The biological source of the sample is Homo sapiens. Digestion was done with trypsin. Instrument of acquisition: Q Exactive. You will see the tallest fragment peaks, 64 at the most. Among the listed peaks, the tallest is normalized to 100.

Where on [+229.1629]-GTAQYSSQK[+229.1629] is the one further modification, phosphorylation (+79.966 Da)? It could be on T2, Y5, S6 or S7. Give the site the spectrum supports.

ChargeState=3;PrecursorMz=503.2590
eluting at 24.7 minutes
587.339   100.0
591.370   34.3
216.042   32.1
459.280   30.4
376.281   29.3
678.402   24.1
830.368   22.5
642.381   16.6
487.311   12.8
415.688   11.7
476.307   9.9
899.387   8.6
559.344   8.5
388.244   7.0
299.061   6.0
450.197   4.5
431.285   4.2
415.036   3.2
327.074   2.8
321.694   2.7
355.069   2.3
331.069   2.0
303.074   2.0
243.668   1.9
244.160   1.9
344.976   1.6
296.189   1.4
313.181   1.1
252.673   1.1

The fragment evidence, y4 at 678.402 and b5 at 830.368, agrees with Y5 but not with S6. The modification must be on Y5, not on S7, to fit y3 at 591.370, y4 at 678.402 and b5 at 830.368. ion(s): b2 at 388.244, b3 at 459.280 and b4 at 587.339 | fits: Y5 | does not fit: T2. The modified site is Y5, giving [+229.1629]-GTAQY[+79.9663]SSQK[+229.1629].

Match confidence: 99%
Assigned peaks: 376.281 is y1, 252.673 is y2²⁺, 591.370 is y3, 296.189 is y3²⁺, 678.402 is y4, 388.244 is b2, 459.280 is b3, 587.339 is b4, 830.368 is b5, 487.311 is y2-NH3, 244.160 is y2-NH3²⁺, 899.387 is b6-H2O, 431.285 is a3, 559.344 is a4, 303.074 is internal Y[+79.9663]S-CO, 331.069 is internal Y[+79.9663]S, 216.042 is imm Y(ph)